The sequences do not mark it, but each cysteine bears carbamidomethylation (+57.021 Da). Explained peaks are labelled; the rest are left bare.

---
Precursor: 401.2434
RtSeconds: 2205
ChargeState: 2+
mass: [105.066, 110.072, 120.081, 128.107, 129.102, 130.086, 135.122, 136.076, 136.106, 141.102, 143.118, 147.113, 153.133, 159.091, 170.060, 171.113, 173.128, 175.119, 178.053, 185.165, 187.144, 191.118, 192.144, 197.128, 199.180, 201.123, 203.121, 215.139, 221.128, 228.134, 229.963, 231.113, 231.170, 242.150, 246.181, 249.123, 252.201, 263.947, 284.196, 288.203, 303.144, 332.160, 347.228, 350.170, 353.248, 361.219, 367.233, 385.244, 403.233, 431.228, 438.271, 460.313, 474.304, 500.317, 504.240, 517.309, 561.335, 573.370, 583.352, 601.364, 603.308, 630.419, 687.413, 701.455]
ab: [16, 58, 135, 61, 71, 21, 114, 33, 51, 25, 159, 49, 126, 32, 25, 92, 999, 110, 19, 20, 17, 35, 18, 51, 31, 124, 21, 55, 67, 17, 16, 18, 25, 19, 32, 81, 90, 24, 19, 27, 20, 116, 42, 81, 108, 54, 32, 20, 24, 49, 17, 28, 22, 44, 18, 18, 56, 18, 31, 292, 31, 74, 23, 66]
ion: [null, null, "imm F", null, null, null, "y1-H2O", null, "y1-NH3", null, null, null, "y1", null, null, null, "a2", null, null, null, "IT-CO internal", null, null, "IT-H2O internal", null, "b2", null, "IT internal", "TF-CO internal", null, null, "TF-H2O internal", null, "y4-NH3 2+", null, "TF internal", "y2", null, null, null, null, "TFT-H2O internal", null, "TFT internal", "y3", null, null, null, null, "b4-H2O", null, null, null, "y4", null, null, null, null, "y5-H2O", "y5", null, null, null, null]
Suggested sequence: SITFTVK(+6)
Confidence: near certain, 99%
Other contenders: none found
Elemental formula: C31[13C]6H62N8O11 | Theoretical neutral mass: 800.4739 Da | Mass error: -2.1 ppm | Share of listed intensity explained: 62% | Protein: Titin (Ttn, A2ASS6) | Observed mass: 800.472 Da | Order taken from the database: S1-I2

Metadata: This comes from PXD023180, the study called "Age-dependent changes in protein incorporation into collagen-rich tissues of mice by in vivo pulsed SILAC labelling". Sampled organism(s): Mus musculus. Experimental condition: treatment: pulsed SILAC heavy lysine diet. Digest: trypsin. Fragmented by HCD.